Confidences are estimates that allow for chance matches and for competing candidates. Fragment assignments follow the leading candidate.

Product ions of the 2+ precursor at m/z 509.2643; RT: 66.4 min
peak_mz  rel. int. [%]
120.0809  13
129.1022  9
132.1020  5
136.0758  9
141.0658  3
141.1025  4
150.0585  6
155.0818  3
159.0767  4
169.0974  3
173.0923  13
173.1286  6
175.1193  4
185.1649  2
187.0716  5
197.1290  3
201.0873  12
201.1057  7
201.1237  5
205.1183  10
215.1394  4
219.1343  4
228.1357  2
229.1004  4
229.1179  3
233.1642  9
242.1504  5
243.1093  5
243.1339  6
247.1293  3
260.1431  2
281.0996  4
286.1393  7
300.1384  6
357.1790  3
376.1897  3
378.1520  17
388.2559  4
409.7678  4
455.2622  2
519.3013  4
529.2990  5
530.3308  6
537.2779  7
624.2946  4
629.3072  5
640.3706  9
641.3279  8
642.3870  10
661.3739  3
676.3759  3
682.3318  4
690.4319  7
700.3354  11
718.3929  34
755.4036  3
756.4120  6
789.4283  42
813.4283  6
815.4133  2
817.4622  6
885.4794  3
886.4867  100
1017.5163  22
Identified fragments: {"175.12": "y1", "530.33": "y4", "661.37": "y5", "718.39": "y6", "789.43": "y7", "886.49": "y8", "229.10": "b2", "300.14": "b3", "201.11": "a2"}
Candidate: MPAGMLIER
Match confidence: secure, 99%
Chemical formula: C43H76N12O12S2 | Calculated monoisotopic mass: 1016.5147 Da | Precursor mass error: -0.6 ppm | Backbone bonds with an ion: 6 of 8 | Protein: Laminin subunit beta-3 (LAMB3, Q13751) | Species: Homo sapiens | Observed mass: 1016.514 Da | Stretches of unproven order: L6-E8

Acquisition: The material is from Homo sapiens. Conditions of this sample: material: primary tumor tissue (colon); clinical group: colorectal adenocarcinoma; extract: HLA class I peptides (W6/32 immunoprecipitation). Measurement was carried out with no protease digestion. Source instrument: Orbitrap Ascend.